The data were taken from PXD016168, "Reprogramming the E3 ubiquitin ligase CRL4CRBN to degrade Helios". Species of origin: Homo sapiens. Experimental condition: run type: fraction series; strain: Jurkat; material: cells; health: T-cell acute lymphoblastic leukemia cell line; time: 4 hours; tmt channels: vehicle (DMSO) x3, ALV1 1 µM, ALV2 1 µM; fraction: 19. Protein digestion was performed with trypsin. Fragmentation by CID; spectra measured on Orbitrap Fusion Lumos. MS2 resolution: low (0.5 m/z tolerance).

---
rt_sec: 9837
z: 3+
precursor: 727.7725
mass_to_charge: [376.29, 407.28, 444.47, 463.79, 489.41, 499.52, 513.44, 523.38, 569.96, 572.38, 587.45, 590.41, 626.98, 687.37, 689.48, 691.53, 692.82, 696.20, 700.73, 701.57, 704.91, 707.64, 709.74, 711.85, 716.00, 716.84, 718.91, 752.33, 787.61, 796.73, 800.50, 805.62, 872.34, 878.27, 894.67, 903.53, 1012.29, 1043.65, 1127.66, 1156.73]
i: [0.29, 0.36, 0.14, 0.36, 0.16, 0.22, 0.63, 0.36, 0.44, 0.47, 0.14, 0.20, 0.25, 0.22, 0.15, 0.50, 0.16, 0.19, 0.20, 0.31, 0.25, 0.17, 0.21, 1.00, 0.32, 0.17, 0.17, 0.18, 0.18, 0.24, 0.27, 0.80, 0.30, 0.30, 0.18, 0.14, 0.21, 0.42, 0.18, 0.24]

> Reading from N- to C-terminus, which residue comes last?
It is arginine (R).

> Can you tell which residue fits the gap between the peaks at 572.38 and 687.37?
Between the peaks lies a gap of 114.99, matching aspartate (D), for which the residue mass is 115.03.

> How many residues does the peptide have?
It has 15 residues.

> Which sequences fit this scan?
(tmt)-K(tmt)PEIVINELDLQVGR (prob. 0.99)

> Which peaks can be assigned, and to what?
407.28 -> b3++; 463.79 -> b4++; 513.44 -> b5++ or y9-H2O++; 569.96 -> b6++ or y10-H2O++; 572.38 -> y5+; 587.45 -> b1+; 626.98 -> b7++; 687.37 -> y6+; 691.53 -> b8++; 796.73 -> b10-H2O++; 800.50 -> y7+; 805.62 -> b10++; 1043.65 -> y9+; 1156.73 -> y10+

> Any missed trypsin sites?
Missed cleavages: none.

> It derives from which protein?
Midasin (MDN1, Q9NU22), residues 616 to 630.

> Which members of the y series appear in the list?
y5, y6, y7, y9 and y10.